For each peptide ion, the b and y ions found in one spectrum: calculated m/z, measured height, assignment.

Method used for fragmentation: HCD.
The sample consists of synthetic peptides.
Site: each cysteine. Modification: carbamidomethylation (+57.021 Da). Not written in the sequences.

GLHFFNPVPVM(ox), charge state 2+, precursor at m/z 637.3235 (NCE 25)
166.053	140	y1
265.122	30	y2
308.172	20	b3
362.174	999	y3
407.206	60	b7++
455.240	30	b4
456.740	20	b8++
505.266	20	b9++
558.296	20	y5
602.309	50	b5
716.352	120	b6
813.404	30	b7
912.473	609	b8
1108.594	50	b10

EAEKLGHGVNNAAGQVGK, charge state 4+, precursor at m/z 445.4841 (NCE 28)
147.113	50	y1
201.087	40	b2
204.134	250	y2
244.645	10	y5++
280.164	50	y6++
303.203	300	y3
330.130	30	b3
383.860	20	b11+++
411.709	20	b8++
431.261	40	y4
458.225	20	b4
461.243	20	b9++
488.283	829	y5
518.265	410	b10++
559.320	999	y6
575.286	969	b11++
576.299	150	y12++
610.805	150	b12++
630.357	40	y7
765.389	40	b7
921.479	30	b9

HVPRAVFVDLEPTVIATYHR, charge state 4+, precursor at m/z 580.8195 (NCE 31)
175.119	137	y1
237.135	411	b2
288.648	39	y4++
312.178	78	y2
324.167	78	y5++
380.709	78	y6++
404.235	20	b7++
430.243	39	y7++
453.769	59	b8++
475.241	137	y3
511.283	470	b9++
529.293	137	y9++
567.825	372	b10++
576.289	470	y4
632.346	999	b11++
647.326	881	y5
660.394	20	b6
680.872	59	b12++
731.396	215	b13++
760.410	607	y6
780.930	98	b14++
807.462	20	b7
859.478	176	y7
906.531	59	b8
960.526	98	y8
1021.558	137	b9
1057.579	98	y9
1134.642	39	b10
1263.684	196	b11

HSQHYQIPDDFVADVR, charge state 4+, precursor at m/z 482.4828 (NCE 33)
175.119	100	y1
225.098	20	b2
230.629	20	y4++
274.187	999	y2
280.164	30	y5++
327.143	20	b5++
353.157	20	b3
389.214	160	y3
391.172	390	b6++
447.714	190	b7++
460.251	589	y4
490.216	60	b4
496.241	20	b8++
553.754	50	b9++
559.320	220	y5
611.268	380	b10++
653.279	60	b5
684.802	30	b11++
706.388	10	y6
781.338	150	b6
894.422	310	b7
895.429	150	y15++
1221.528	30	b10

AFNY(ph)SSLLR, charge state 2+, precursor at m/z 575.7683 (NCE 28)
175.119	130	y1
219.113	240	b2
288.203	110	y2
333.156	60	b3
401.287	70	y3
466.716	300	y7++
488.319	150	y4
540.250	330	y8++
575.351	559	y5
576.185	90	b4
818.381	400	y6
932.424	999	y7
1079.492	10	y8

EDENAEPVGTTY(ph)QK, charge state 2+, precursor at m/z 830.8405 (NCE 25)
245.077	20	b2
275.171	10	y2
487.223	20	y8++
488.162	40	b4
518.201	40	y3
559.199	130	b5
619.249	50	y4
688.242	160	b6
720.296	40	y5
777.318	200	y6
876.386	30	y7
884.363	20	b8
973.439	999	y8
1102.482	100	y9
1173.519	80	y10
1287.562	30	y11

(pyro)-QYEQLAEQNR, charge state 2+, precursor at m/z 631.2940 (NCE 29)
175.119	50	y1
275.103	180	b2
289.162	110	y2
309.154	10	y5++
365.696	10	y6++
404.145	310	b3
417.220	250	y3
429.725	20	y7++
532.204	430	b4
546.263	480	y4
617.300	999	y5
645.288	180	b5
716.325	30	b6
730.384	390	y6
858.443	90	y7
987.485	10	y8